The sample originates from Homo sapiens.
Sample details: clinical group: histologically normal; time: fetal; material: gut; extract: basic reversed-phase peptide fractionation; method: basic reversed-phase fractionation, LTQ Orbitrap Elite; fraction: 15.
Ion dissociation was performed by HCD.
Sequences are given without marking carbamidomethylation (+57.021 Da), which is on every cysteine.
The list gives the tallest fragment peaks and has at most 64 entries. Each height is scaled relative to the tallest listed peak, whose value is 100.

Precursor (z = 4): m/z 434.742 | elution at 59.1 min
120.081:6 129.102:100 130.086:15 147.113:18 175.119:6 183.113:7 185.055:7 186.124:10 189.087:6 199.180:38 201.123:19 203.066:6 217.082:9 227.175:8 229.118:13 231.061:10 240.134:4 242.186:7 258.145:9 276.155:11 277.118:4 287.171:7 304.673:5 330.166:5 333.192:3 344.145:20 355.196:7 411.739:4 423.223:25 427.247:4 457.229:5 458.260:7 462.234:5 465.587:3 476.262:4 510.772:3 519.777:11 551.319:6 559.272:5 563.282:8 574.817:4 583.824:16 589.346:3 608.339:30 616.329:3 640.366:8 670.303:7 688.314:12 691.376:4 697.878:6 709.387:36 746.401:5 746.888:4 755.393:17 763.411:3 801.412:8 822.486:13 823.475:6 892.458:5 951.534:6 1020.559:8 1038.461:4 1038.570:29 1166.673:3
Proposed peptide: LLDDLKSELTGKFEK
Match confidence: very strong, 99%
Modified residues: none; Formula: C78H130N18O26; Bond coverage: 13 of 14; Source protein: Annexin A5 (ANXA5, P08758); Position in protein: 65-79; Protein's organism: Homo sapiens
Peak labels:
120.081 → imm. F
129.102 → y1-18
130.086 → y1-17
147.113 → y1
186.124 → GK internal
189.087 → SE-28 internal
199.180 → a2
201.123 → LD-28 internal
203.066 → DD-28 internal
217.082 → SE internal
227.175 → b2
229.118 → LD internal
231.061 → DD internal
242.186 → LK internal
258.145 → y2-18
276.155 → y2
277.118 → FE internal
287.171 → TGK internal
304.673 → y5(2+)
330.166 → SEL internal
333.192 → GKF internal
344.145 → LDD internal
355.196 → y6(2+)
411.739 → y7(2+)
423.223 → y3
427.247 → y11(3+)
457.229 → b4
458.260 → LKSE internal
462.234 → GKFE internal
465.587 → y12(3+)
476.262 → y8(2+)
510.772 → y9-18(2+)
519.777 → y9(2+)
551.319 → y4
574.817 → y10-18(2+)
583.824 → y10(2+)
608.339 → y5
640.366 → y11(2+)
691.376 → y6-18
697.878 → y12(2+)
709.387 → y6
755.393 → y13(2+)